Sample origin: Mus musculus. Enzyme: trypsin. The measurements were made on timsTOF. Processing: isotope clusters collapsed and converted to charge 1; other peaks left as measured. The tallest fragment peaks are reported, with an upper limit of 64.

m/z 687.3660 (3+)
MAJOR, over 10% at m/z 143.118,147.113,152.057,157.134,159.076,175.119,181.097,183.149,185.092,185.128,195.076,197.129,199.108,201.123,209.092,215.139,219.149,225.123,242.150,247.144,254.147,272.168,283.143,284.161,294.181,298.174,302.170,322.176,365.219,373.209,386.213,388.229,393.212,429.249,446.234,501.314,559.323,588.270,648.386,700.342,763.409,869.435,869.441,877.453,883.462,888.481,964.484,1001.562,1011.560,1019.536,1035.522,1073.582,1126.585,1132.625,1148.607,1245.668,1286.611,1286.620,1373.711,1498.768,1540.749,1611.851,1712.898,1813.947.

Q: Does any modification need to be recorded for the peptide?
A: Yes. To report: carbamidomethylation on C8.

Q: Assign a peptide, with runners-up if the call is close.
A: VFTTLVLC[+57.0215]DKPVVSDNPR
ID confidence: 99%
Alternatives: -

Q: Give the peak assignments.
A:
* 175.119 = y1
* 219.149 = a2
* 247.144 = b2
* 272.168 = y2
* 386.213 = y3
* 588.270 = y5
* 883.462 = y8
* 1011.560 = y9
* 1126.585 = y10
* 1286.620 = y11
* 1498.768 = y13
* 1611.851 = y14
* 1712.898 = y15
* 1813.947 = y16

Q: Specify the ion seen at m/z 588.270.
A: m/z 588.270, ion y5, the last 5 residues (SDNPR), charge 1+.

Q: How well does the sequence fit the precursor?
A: The theoretical m/z is 687.3663, which gives an error of -0.5 ppm.